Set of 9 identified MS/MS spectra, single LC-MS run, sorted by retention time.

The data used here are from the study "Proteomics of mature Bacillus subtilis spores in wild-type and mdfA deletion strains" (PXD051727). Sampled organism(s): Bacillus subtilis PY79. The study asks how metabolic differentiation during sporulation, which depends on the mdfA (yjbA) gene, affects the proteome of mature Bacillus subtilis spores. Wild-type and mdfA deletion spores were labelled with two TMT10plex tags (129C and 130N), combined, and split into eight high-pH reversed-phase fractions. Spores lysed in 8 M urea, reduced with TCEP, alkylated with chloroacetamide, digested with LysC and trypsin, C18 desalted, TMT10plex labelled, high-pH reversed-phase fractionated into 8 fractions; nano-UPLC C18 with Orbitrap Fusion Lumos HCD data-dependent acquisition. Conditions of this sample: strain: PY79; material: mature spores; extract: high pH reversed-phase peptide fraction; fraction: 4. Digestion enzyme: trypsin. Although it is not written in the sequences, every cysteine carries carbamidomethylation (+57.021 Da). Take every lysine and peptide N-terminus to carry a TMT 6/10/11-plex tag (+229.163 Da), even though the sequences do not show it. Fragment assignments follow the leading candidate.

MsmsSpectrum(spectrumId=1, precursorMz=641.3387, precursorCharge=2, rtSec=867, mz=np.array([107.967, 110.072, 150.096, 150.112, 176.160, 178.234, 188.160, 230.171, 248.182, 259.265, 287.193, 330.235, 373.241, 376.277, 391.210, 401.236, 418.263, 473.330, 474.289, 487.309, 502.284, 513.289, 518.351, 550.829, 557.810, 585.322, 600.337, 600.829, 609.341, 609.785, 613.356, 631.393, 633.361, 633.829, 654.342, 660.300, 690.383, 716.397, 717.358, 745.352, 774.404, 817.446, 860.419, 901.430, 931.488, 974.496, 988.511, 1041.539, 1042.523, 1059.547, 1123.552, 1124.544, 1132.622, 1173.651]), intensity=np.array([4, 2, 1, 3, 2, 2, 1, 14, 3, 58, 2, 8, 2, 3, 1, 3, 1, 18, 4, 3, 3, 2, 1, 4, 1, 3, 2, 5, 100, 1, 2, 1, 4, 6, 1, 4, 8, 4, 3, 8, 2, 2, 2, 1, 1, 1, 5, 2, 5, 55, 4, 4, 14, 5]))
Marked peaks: 376.277: y1 +K, 473.330: y2 +P, 633.361: y3 +C, 287.193: b1 +G, 401.236: b2 +N, 502.284: b3 +T, 716.397: y4-CH4SO, 817.446: y5-CH4SO, 931.488: y6-CH4SO, 585.322: b4-CH4SO, 745.352: b5-CH4SO, 373.241: a2, 474.289: a3, 609.341: precursor-CH4SO^2, 230.171: whole tag
Interpretation: GNTM(+15.99)CPK
Conf.: 90%
PTMs: oxidation on M4
Explained intensity: 42%
Organism: Bacillus subtilis
Order not shown by the fragments: none

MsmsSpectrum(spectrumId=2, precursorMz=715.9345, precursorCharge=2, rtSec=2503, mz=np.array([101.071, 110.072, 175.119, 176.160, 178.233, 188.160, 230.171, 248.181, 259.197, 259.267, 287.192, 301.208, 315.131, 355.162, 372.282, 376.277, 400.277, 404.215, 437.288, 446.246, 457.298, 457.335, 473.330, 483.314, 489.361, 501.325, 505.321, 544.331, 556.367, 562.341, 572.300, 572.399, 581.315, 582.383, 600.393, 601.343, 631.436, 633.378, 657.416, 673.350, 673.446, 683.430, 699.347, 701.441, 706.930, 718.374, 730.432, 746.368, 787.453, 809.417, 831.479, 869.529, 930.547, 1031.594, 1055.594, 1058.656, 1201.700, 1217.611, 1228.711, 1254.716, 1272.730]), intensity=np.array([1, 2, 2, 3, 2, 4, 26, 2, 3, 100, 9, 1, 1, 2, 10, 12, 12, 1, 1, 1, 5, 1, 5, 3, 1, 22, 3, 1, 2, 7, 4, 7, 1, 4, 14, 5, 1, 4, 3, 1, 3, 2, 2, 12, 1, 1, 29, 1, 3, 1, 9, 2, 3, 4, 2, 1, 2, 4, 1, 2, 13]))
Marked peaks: 376.277: y1 +K, 505.321: y2 +E, 562.341: y3 +G, 633.378: y4 +A, 730.432: y5 +P, 831.479: y6 +T, 930.547: y7 +V, 1031.594: y8 +T, 287.192: b1 +G, 400.277: b2 +L, 501.325: b3 +T, 600.393: b4 +V, 701.441: b5 +T, 869.529: b7 +PA, 1055.594: b9 +GE, 544.331: y3-H2O, 483.314: b3-H2O, 582.383: b4-H2O, 683.430: b5-H2O, 259.197: a1, 372.282: a2, 473.330: a3, 572.399: a4, 673.446: a5, 706.930: precursor-H2O^2, 355.162: PAGE internal, 230.171: whole tag
Interpretation: GLTVTPAGEK
Conf.: 99%
PTMs: only the fixed ones
Explained intensity: 54%
Organism: Bacillus subtilis
Order not shown by the fragments: none

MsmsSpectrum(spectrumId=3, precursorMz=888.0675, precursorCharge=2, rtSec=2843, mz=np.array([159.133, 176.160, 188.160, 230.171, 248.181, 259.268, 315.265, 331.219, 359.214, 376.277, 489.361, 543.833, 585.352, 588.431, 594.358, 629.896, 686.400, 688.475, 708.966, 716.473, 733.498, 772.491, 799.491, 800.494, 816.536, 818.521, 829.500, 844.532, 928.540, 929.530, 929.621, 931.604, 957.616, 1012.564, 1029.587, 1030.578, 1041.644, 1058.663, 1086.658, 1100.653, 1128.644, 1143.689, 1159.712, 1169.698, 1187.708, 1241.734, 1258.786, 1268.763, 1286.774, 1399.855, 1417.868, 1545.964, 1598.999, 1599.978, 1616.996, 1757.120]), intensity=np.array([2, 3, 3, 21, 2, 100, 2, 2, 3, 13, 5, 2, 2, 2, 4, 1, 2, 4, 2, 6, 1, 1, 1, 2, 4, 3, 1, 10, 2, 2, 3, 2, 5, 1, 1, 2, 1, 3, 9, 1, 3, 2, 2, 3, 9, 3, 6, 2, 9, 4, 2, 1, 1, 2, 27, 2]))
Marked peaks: 376.277: y1 +K, 489.361: y2 +I, 588.431: y3 +V, 818.521: y5 +ET, 931.604: y6 +I, 708.966: y8^2 +KQ, 359.214: b1 +E, 716.473: b2 +K, 844.532: b3 +Q, 957.616: b4 +I, 1086.658: b5 +E, 543.833: b5^2, 1187.708: b6 +T, 594.358: b6^2, 1286.774: b7 +V, 1399.855: b8 +I, 1169.698: b6-H2O, 585.352: b6-H2O^2, 1268.763: b7-H2O, 331.219: a1, 688.475: a2, 816.536: a3, 929.621: a4, 1058.663: a5, 1159.712: a6, 1258.786: a7, 230.171: whole tag
Interpretation: EKQIETVIK
Conf.: 99%
PTMs: only the fixed ones
Explained intensity: 44%
Organism: Bacillus subtilis
Order not shown by the fragments: none

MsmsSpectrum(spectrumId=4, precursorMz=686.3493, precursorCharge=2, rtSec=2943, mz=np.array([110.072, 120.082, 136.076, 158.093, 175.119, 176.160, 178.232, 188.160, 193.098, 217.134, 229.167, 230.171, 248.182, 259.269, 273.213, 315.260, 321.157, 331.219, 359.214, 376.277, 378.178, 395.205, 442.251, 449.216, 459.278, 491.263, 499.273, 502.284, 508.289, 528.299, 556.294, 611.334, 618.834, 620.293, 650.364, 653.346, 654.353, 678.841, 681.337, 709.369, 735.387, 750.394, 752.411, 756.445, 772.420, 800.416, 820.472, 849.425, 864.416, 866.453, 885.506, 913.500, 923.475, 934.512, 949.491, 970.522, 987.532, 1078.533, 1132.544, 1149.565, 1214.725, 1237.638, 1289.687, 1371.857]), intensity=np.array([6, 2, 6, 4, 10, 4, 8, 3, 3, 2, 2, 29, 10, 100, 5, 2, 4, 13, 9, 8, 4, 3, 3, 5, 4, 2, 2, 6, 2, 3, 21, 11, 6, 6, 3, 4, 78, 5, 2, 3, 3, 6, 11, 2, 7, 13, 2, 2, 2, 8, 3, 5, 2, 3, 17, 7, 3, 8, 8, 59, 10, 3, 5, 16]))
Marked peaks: 175.119: y1 +R, 395.205: y3 +GY, 508.289: y4 +L, 752.411: y6 +PF, 866.453: y7 +N, 359.214: b1 +E, 620.293: b3 +M(+15.99)N, 864.416: b5 +PF, 158.093: y1-NH3, 321.157: y2-NH3, 378.178: y3-NH3, 491.263: y4-NH3, 735.387: y6-NH3, 849.425: y7-NH3, 949.491: y8-CH4SO, 442.251: b2-CH4SO, 556.294: b3-CH4SO, 653.346: b4-CH4SO, 800.416: b5-CH4SO, 913.500: b6-CH4SO, 970.522: b7-CH4SO, 331.219: a1, 654.353: precursor-CH4SO^2, 120.082: imm(F), 136.076: imm(Y), 230.171: whole tag
Interpretation: EM(+15.99)NPFLGYR
Conf.: 99%
PTMs: oxidation on M2
Explained intensity: 44%
Organism: Bacillus subtilis
Order not shown by the fragments: P4-F5, G7-Y8

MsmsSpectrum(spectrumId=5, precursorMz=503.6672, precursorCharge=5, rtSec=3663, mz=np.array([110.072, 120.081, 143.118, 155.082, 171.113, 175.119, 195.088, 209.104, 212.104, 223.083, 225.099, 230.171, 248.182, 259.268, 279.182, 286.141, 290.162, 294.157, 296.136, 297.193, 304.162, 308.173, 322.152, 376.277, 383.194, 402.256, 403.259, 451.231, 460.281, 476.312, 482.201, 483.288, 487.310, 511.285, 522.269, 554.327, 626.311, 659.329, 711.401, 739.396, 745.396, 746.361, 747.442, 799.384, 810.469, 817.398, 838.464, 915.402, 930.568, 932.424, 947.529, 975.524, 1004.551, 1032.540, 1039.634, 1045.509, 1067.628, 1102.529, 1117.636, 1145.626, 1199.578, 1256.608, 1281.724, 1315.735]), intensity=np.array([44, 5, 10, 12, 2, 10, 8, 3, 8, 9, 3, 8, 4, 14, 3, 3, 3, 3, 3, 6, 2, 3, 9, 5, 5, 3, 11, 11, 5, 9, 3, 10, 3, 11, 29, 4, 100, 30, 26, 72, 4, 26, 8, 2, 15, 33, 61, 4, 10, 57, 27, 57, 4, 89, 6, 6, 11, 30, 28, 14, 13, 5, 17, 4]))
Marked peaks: 175.119: y1 +R, 304.162: y2 +E, 451.231: y3 +F, 522.269: y4 +A, 659.329: y5 +H, 746.361: y6 +S, 817.398: y7 +A, 932.424: y8 +D, 1045.509: y9 +I, 1102.529: y10 +G, 1199.578: y11 +P, 1256.608: y12 +G, 511.285: b3 +SGH, 626.311: b4 +D, 739.396: b5 +I, 838.464: b6 +V, 975.524: b7 +H, 1032.540: b8 +G, 1145.626: b9 +L, 1315.735: b11 +IG, 799.384: y7-H2O, 915.402: y8-NH3, 483.288: a3, 711.401: a5, 810.469: a6, 947.529: a7, 1004.551: a8, 1117.636: a9, 143.118: GL-CO internal, 155.082: GP internal, 171.113: GL internal, 195.088: GH internal, 209.104: HA internal, 212.104: GPG internal, 225.099: SH internal, 286.141: GID internal, 294.157: VHG internal, 296.136: ASH internal, 308.173: HGL internal, 383.194: PGID internal, 110.072: imm(H), 120.081: imm(F), 230.171: whole tag
Interpretation: SGHDIVHGLIGPGIDASHAFER
Conf.: 99%
PTMs: only the fixed ones
Explained intensity: 86%
Organism: Bacillus subtilis
Order not shown by the fragments: S1-H3

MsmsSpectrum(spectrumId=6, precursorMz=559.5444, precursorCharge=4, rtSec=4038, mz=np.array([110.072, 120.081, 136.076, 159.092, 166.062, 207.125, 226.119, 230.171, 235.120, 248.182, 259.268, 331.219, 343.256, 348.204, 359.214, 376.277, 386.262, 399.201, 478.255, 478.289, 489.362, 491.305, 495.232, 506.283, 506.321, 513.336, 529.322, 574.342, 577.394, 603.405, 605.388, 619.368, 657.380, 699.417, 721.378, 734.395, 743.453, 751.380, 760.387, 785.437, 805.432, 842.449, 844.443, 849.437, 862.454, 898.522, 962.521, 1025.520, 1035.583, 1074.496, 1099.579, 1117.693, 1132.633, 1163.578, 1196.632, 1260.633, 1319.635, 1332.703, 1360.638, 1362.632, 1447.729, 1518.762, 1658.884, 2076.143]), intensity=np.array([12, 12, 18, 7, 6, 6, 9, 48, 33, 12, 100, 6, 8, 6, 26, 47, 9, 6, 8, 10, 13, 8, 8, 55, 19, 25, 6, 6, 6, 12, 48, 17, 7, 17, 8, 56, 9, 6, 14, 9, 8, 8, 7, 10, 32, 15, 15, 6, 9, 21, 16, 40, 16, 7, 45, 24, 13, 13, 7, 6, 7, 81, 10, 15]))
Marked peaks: 491.305: y2 +KD, 1163.578: y7, 1260.633: y8 +P, 359.214: b1 +E, 506.283: b2 +F, 619.368: b3 +L, 734.395: b4 +D, 805.432: b5 +A, 862.454: b6 +G, 574.342: y3-CH4SO, 721.378: y4-CH4SO, 849.437: y5-CH4SO, 962.521: y6-CH4SO, 1099.579: y7-CH4SO, 1196.632: y8-CH4SO, 844.443: b6-H2O, 331.219: a1, 478.289: a2, 348.204: IPH internal, 110.072: imm(H), 120.081: imm(F), 230.171: whole tag
Interpretation: EFLDAGIPHLQM(+15.99)M(+15.99)KD
Conf.: 99%
PTMs: oxidation on M12 and oxidation on M13
Explained intensity: 37%
Organism: Bacillus subtilis
Order not shown by the fragments: H9-M13, K14-D15

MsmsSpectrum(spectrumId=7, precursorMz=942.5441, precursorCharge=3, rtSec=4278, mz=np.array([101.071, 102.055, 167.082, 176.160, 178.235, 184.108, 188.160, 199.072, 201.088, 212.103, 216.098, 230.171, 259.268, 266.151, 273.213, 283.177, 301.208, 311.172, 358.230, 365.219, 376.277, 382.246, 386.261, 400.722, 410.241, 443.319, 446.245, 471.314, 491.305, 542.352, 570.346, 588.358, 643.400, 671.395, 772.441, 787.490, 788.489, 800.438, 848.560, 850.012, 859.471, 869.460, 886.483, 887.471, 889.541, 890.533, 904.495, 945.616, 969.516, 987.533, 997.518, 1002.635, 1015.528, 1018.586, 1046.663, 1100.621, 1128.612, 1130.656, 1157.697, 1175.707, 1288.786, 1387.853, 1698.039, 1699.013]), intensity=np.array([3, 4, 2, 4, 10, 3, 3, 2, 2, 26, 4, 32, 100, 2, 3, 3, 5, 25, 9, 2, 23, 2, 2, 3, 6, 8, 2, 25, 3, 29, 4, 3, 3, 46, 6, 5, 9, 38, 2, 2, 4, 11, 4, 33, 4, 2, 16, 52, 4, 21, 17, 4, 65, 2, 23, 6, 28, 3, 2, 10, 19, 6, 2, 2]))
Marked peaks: 376.277: y1 +K, 491.305: y2 +D, 848.560: y3 +K, 945.616: y4 +P, 1046.663: y5 +T, 1175.707: y6 +E, 588.358: y6^2, 1288.786: y7 +L, 1387.853: y8 +V, 1698.039: y11 +PNV, 301.208: b1 +A, 358.230: b2 +G, 471.314: b3 +L, 542.352: b4 +A, 671.395: b5 +E, 800.438: b6 +E, 887.471: b7 +S, 1015.528: b8 +Q, 1128.612: b9 +I, 1157.697: y6-H2O, 869.460: b7-H2O, 997.518: b8-H2O, 273.213: a1, 443.319: a3, 643.400: a5, 772.441: a6, 859.471: a7, 987.533: a8, 1100.621: a9, 184.108: PN-CO internal, 201.088: AE internal, 212.103: PN internal, 216.098: SQ internal, 311.172: PNV internal, 410.241: PNVV internal, 570.346: PKD internal, 101.071: imm(Q), 102.055: imm(E), 230.171: whole tag
Interpretation: AGLAEESQIPNVVLETPKDK
Conf.: 99%
PTMs: only the fixed ones
Explained intensity: 76%
Organism: Bacillus subtilis
Order not shown by the fragments: P10-V12

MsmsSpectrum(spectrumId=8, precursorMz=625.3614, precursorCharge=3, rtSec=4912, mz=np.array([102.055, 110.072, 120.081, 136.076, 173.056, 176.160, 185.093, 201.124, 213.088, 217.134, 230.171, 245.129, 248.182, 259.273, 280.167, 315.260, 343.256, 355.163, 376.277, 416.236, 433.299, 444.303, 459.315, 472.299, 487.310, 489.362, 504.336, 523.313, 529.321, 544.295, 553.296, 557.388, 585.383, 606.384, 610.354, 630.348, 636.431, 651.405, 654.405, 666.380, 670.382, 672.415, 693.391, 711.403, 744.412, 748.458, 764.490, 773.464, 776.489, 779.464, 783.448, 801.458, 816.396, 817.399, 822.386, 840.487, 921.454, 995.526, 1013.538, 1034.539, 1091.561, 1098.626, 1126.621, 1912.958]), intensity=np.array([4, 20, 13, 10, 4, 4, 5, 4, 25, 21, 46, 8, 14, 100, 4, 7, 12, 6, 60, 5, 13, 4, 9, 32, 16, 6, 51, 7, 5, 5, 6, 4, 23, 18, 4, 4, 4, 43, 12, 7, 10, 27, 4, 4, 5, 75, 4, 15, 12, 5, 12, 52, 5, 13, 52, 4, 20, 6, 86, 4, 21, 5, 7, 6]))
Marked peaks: 376.277: y1 +K, 504.336: y2 +Q, 651.405: y3 +F, 748.458: y4 +P, 343.256: b1 +I, 472.299: b2 +E, 585.383: b3 +L, 672.415: b4 +S, 801.458: b5 +E, 1013.538: b7 +PD, 1126.621: b8 +L, 487.310: y2-NH3, 654.405: b4-H2O, 783.448: b5-H2O, 995.526: b7-H2O, 315.260: a1, 444.303: a2, 557.388: a3, 773.464: a5, 1098.626: a8, 185.093: PD-CO internal, 201.124: LS internal, 213.088: PD internal, 217.134: PF-CO internal, 245.129: PF internal, 102.055: imm(E), 120.081: imm(F), 230.171: whole tag
Interpretation: IELSEPDLPFQK
Conf.: 99%
PTMs: only the fixed ones
Explained intensity: 61%
Organism: Bacillus subtilis
Order not shown by the fragments: P6-D7
Probable second peptide in the scan: EQGYDVIGIFM(+15.99)K/3 at m/z 625.34, with 523.313: y2, 544.295: b3, 670.382: y3, 822.386: b5, 840.487: y5, 921.454: b6, 1034.539: b7, 1091.561: b8

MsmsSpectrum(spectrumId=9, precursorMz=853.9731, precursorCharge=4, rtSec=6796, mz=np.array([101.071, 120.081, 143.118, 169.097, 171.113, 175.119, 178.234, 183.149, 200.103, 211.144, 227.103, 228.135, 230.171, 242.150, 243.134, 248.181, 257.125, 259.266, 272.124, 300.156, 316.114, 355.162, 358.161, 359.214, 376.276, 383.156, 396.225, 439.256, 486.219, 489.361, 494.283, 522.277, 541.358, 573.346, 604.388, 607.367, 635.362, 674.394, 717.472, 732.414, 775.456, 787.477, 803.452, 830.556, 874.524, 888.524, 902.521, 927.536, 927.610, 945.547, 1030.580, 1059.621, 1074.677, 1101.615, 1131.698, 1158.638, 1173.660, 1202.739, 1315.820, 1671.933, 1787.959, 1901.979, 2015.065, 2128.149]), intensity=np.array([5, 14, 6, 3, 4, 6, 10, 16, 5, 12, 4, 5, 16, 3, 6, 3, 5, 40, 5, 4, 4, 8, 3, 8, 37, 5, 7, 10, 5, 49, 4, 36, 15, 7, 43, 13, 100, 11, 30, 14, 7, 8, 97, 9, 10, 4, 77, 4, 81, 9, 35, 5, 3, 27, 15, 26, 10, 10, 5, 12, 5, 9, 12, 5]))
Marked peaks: 175.119: y1 +R, 541.358: y4 +PIR, 803.452: y6 +FD, 573.346: b3 +TLE, 674.394: b4 +T, 787.477: b5 +L, 888.524: b6 +T, 945.547: b7 +G, 1173.660: b9 +ID, 927.536: b7-H2O, 300.156: EAV internal, 120.081: imm(F), 230.171: whole tag
Interpretation: TLETLTGIDLIIDDTPEAVILSGFDPIRR
Conf.: 90%
PTMs: only the fixed ones
Explained intensity: 19%
Organism: Bacillus subtilis
Order not shown by the fragments: T1-E3, I8-D9, L10-G23, F24-D25, P26-R28